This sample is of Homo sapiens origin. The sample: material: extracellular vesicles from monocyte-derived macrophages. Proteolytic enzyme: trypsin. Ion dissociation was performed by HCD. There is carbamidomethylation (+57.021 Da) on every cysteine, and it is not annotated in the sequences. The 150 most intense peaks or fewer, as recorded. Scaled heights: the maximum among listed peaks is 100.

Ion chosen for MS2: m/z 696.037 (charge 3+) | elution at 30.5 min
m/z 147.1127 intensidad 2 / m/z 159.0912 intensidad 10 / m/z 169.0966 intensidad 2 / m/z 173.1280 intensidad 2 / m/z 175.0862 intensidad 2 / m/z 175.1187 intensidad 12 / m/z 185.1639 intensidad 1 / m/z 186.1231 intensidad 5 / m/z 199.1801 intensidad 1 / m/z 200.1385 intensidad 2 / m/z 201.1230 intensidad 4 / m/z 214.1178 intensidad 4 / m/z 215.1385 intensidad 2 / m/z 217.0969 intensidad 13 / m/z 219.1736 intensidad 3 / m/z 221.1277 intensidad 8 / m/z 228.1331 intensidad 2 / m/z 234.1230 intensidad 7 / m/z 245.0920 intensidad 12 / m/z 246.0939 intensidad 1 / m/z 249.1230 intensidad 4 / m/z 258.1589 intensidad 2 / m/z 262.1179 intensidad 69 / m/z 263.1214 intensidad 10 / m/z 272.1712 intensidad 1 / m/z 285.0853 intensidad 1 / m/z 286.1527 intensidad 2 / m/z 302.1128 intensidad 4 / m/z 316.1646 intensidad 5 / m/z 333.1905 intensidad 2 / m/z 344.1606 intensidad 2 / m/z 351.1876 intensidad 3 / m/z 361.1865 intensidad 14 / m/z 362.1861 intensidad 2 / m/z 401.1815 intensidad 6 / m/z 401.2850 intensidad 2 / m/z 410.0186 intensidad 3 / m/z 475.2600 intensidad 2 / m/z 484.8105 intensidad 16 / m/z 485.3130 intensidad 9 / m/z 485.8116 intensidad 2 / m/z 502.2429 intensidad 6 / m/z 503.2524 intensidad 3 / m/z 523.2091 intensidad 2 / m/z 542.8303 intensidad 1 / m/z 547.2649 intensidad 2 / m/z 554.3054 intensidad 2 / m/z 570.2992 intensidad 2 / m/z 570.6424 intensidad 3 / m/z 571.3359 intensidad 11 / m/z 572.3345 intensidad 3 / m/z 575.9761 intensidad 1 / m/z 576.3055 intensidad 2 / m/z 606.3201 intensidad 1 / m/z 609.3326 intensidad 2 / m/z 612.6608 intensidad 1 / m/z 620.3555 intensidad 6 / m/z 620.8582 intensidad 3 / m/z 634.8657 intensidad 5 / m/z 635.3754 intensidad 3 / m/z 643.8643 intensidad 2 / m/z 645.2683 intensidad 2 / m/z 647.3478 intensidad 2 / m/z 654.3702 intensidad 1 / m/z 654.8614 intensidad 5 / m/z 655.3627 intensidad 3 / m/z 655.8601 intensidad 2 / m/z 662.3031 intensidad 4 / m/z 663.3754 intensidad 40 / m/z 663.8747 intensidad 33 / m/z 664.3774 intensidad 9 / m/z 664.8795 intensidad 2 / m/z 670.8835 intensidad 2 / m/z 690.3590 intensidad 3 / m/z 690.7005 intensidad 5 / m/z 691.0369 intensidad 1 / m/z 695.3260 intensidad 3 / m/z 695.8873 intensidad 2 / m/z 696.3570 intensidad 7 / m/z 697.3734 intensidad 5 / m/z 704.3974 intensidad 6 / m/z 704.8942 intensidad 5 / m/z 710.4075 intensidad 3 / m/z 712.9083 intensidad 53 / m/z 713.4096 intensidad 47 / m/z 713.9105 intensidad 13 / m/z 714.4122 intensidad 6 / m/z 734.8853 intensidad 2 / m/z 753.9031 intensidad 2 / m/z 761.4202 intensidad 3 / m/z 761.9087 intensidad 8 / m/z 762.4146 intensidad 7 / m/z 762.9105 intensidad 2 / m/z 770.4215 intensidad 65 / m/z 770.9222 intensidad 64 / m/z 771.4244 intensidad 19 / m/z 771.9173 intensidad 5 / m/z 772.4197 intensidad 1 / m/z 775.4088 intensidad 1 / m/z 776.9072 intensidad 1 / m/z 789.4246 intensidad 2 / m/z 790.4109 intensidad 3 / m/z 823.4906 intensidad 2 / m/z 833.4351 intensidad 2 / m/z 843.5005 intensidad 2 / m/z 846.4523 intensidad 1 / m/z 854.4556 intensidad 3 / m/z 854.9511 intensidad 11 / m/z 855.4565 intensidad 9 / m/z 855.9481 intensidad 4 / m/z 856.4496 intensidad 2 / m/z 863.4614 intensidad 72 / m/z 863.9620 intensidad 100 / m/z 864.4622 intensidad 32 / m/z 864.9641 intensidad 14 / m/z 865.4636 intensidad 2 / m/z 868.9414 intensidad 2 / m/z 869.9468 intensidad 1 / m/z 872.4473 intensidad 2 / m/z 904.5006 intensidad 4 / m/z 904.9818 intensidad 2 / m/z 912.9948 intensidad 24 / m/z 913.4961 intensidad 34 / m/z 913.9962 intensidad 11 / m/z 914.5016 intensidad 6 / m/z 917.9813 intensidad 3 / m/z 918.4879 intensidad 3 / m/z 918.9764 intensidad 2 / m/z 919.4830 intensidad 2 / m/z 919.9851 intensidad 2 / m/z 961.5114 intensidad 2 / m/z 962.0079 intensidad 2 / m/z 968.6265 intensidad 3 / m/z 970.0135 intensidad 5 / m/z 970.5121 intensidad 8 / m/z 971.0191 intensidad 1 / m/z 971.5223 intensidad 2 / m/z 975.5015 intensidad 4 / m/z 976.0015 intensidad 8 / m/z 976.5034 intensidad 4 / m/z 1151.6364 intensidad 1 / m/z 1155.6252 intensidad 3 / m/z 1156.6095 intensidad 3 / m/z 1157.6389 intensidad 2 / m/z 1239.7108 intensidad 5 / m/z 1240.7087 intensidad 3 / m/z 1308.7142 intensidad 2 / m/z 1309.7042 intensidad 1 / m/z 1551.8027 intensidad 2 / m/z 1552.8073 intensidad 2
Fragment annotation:
| m/z | ion |
|---|---|
| 175.1187 | y1 |
| 571.3359 | y4 |
| 484.8105 | y7++ |
| 634.8657 | y10++ |
| 663.3754 | y11++ |
| 712.9083 | y12++ |
| 770.4215 | y13++ |
| 575.9761 | y14+++ |
| 912.9948 | y15++ |
| 970.0135 | y16++ |
| 262.1179 | b2 |
| 361.1865 | b3 |
| 547.2649 | b4 |
| 863.4614 | b15++ |
| 554.3054 | y4-NH3 |
| 710.4075 | y5-NH3 |
| 823.4906 | y6-NH3 |
| 1308.7142 | y11-NH3 |
| 654.3702 | y11-H2O++ |
| 654.8614 | y11-NH3++ |
| 704.3974 | y12-NH3++ |
| 761.4202 | y13-H2O++ |
| 761.9087 | y13-NH3++ |
| 961.5114 | y16-NH3++ |
| 245.0920 | b2-NH3 |
| 344.1606 | b3-NH3 |
| 645.2683 | b5-NH3 |
| 854.4556 | b15-H2O++ |
| 234.1230 | a2 |
| 333.1905 | a3 |
| 690.3590 | prec-NH3+++ |
| 186.1231 | NV-CO internal |
| 214.1178 | NV internal |
| 258.1589 | VW-CO internal |
| 286.1527 | VW internal |
| 302.1128 | WD internal |
| 401.1815 | VWD internal |
| 159.0912 | imm(W) |
| 246.0939 | b2-NH3 isotope |
| 263.1214 | b2 isotope |
| 362.1861 | b3 isotope |
| 485.3130 | y7++ isotope |
| 485.8116 | y7++ 2nd isotope |
| 572.3345 | y4 isotope |
| 576.3055 | y14+++ isotope |
| 655.3627 | y11-NH3++ isotope |
| 655.8601 | y11-NH3++ 2nd isotope |
| 663.8747 | y11++ isotope |
| 664.3774 | y11++ 2nd isotope |
| 664.8795 | y11++ 3rd isotope |
| 704.8942 | y12-NH3++ isotope |
| 713.4096 | y12++ isotope |
| 713.9105 | y12++ 2nd isotope |
| 714.4122 | y12++ 3rd isotope |
| 762.4146 | y13-NH3++ isotope |
| 762.9105 | y13-NH3++ 2nd isotope |
| 770.9222 | y13++ isotope |
| 771.4244 | y13++ 2nd isotope |
| 863.9620 | b15++ isotope |
| 864.4622 | b15++ 2nd isotope |
| 864.9641 | b15++ 3rd isotope |
| 913.4961 | y15++ isotope |
| 913.9962 | y15++ 2nd isotope |
| 914.5016 | y15++ 3rd isotope |
| 962.0079 | y16-NH3++ isotope |
| 970.5121 | y16++ isotope |
| 971.0191 | y16++ 2nd isotope |
| 971.5223 | y16++ 3rd isotope |
Possible peptides: {"FNVWDVGGQDKIRPLWR": 0.99}
Theoretical neutral mass: 2085.0908 Da
Bonds covered: 11 of 16
Protein: ADP-ribosylation factor 6 (ARF6, P62330)
Residues whose order the peaks leave open: G8-D10, K11-R13, P14-L15